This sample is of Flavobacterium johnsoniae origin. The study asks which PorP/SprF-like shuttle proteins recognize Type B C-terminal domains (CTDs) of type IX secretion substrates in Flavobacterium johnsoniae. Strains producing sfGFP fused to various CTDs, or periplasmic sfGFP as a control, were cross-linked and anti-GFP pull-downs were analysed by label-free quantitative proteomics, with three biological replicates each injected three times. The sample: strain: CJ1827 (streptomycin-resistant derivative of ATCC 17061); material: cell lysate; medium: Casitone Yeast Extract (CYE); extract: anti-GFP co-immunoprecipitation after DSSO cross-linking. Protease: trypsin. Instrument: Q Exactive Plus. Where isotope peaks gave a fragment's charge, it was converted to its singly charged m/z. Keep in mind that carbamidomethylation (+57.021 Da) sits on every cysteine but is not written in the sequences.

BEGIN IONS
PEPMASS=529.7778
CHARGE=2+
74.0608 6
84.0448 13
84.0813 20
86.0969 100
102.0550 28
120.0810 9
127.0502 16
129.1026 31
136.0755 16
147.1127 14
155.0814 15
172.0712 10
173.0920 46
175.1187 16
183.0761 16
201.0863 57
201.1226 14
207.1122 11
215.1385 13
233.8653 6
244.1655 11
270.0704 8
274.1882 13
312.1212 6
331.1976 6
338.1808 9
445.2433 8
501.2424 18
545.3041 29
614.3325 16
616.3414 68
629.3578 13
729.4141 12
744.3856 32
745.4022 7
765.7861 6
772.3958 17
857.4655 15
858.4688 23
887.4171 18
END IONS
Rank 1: EAEIAAAEVR
Assignment confidence: confident
Precursor mass error: +0.6 ppm | Matched intensity: 52% | Cleavages seen: 5 of 9 | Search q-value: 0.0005 | Protein match: Outer membrane protein OmpA (SAMN05444388_10515, A0A1M5NJH2) | Taxon: Flavobacterium johnsoniae
Interpreted peaks:
84.0448	imm. E-H2O
86.0969	imm. L/I
102.0550	a1
173.0920	a2
175.1187	y1
183.0761	b2-H2O
201.0863	b2
274.1882	y2
312.1212	b3-H2O
545.3041	y5
616.3414	y6
858.4688	y8